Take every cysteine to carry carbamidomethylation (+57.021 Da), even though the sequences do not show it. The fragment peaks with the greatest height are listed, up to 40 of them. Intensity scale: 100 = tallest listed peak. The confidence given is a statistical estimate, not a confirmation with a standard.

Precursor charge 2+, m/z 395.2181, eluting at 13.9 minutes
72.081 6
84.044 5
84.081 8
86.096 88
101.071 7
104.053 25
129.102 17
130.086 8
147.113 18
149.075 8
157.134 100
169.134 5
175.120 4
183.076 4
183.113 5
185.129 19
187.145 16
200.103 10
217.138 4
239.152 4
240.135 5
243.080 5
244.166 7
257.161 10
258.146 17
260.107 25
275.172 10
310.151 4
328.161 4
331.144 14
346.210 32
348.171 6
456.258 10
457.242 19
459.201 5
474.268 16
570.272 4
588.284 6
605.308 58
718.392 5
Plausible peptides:
1. ALMQAQK	99%
Precursor mass error: +0.2 ppm; Matched intensity: 86%; Bonds covered: 6 of 6; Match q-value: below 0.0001; Protein: PDI family protein (TGME49_232410, A0A125YMM3); Precursor neutral mass: 788.422 Da; Residues whose order the peaks leave open: none
Matched peaks: Q-NH3 immonium at 84.044 | K-NH3 immonium at 84.081 | L/I immonium at 86.096 | Q immonium at 101.071 | M immonium at 104.053 | y1-H2O at 129.102 | y1-NH3 at 130.086 | y1 at 147.113 | a2 at 157.134 | b2 at 185.129 | internal-QA at 200.103 | y2-H2O at 257.161 | y2-NH3 at 258.146 | internal-MQ at 260.107 | y2 at 275.172 | internal-QAQ at 328.161 | internal-MQA at 331.144 | y3 at 346.210 | y4-H2O at 456.258 | y4-NH3 at 457.242 | internal-MQAQ at 459.201 | y4 at 474.268 | y5-NH3 at 588.284 | y5 at 605.308 | y6 at 718.392

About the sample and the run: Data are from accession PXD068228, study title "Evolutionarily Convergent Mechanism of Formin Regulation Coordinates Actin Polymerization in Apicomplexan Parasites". Sample origin: Toxoplasma gondii ME49. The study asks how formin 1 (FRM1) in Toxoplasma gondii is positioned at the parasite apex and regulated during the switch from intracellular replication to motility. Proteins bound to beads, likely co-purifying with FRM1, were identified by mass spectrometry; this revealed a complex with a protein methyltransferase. Sample details: strain: ME49; extract: in-gel tryptic digest. Proteins were digested with trypsin. Instrument: Orbitrap Eclipse.